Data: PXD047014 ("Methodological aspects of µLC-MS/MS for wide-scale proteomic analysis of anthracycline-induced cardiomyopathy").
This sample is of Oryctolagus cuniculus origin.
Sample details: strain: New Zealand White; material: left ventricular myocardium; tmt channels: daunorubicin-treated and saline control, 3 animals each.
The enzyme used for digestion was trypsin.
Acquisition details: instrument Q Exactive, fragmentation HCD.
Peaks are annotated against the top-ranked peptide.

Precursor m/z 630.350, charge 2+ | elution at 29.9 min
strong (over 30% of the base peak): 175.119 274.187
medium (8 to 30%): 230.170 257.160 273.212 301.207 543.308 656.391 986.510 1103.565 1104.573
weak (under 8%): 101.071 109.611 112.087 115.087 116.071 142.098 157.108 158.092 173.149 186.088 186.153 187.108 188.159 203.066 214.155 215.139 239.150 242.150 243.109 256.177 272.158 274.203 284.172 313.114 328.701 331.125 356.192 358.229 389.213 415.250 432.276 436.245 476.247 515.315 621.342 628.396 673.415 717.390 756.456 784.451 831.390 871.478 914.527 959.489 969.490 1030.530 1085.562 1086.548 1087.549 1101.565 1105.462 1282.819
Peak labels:
y(2)	274.187
y(1)	175.119
intact tag	230.170
b(4)	543.308
b(8)	986.510
b(5)	656.391
y(2)-NH3	257.160
a(1)	273.212
b(1)	301.207
y(1)-NH3	158.092
b(3)	415.250
immonium Q	101.071
b(6)	784.451
a(4)	515.315
a(5)	628.396
y(9)	959.489
int GGQ	243.109
a(6)	756.456
b(2)	358.229
precursor-H2O(2+)	621.342
int QL	242.150
b(7)	871.478
b(8)-NH3	969.490
y(2)-H2O	256.177
int GGQL	356.192
int GQ	186.088
immonium R-NH3	112.087
y(6)	717.390
int QL-CO	214.155
int QSD-H2O	313.114
int QSD	331.125
y(3)	389.213
int SD	203.066
y(1)-H2O	157.108
y(4)	476.247
Candidates, best first:
* (tmt)-AGGQLQSDVR	0.99
Formula: C49[13C]4H91N16[15N]O18
Share of listed intensity explained: 79%
Cleavages seen: 9 of 9
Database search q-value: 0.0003
Taxon: Oryctolagus cuniculus
Precursor neutral mass: 1258.685 Da